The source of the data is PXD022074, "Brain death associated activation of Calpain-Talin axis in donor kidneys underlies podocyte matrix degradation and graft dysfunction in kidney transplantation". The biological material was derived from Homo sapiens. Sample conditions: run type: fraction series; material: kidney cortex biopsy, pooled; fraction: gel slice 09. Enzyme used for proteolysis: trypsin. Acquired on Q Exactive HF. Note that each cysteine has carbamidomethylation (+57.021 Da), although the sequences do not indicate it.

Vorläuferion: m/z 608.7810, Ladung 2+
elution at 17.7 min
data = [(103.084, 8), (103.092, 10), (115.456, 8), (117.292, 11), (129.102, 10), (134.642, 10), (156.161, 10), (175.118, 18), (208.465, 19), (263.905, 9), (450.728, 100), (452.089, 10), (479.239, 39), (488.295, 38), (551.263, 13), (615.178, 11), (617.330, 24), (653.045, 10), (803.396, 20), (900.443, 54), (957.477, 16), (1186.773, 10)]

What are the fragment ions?
175.12 = y1 | 488.30 = y4 | 617.33 = y5 | 803.40 = y7 | 900.44 = y8 | 450.73 = y8^2+ | 957.48 = y9 | 479.24 = y9^2+ | 551.26 = y11^2+

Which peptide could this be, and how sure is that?
DGSGPGEEGKQR (99%)

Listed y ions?
y1, y4, y5, y7, y8, y9 and y11.

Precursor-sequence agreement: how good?
The expected m/z is 608.7813, making the error -0.4 ppm.

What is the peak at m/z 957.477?
The peak at m/z 957.477 is assigned to y9, which represents the last 9 residues (GPGEEGKQR), charge 1+.